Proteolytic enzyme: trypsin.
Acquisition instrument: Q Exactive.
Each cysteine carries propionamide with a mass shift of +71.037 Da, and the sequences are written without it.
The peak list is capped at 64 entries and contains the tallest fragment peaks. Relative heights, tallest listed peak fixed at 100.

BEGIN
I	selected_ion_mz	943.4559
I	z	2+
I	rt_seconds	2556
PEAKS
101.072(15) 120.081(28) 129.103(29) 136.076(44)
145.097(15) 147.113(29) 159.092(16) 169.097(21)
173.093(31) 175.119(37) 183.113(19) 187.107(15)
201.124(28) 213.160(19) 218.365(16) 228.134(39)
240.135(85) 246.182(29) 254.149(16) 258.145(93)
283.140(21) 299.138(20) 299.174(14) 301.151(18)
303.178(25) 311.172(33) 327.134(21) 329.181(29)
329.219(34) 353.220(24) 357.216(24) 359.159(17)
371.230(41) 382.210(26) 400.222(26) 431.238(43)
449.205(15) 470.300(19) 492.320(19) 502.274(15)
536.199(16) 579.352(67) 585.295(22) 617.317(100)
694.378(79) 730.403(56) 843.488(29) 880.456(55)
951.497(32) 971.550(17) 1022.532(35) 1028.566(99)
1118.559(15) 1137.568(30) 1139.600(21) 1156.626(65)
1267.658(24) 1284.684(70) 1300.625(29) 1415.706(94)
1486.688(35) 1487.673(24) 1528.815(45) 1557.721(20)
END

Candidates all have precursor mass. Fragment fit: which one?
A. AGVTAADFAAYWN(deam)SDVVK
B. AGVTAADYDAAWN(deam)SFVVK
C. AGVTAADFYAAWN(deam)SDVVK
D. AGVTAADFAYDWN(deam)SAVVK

AGVTAADYDAAWN(deam)SFVVK, choice B.

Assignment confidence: 0.99
Peaks accounted for: [(147.113, "y1 +K"), (246.182, "y2 +V"), (492.320, "y4 +FV"), (579.352, "y5 +S"), (694.378, "y6 +N(deam)"), (880.456, "y7 +W"), (951.497, "y8 +A"), (1022.532, "y9 +A"), (1137.568, "y10 +D"), (1300.625, "y11 +Y"), (1486.688, "y13 +AD"), (1557.721, "y14 +A"), (228.134, "b3 +AGV"), (329.181, "b4 +T"), (400.222, "b5 +A"), (129.103, "y1-H2O"), (311.172, "b4-H2O"), (382.210, "b5-H2O"), (101.072, "a2"), (240.135, "internal GVT-H2O"), (258.145, "internal GVT"), (359.159, "internal TAAD"), (449.205, "internal N(deam)SFV"), (120.081, "imm(F)"), (136.076, "imm(Y)"), (159.092, "imm(W)")]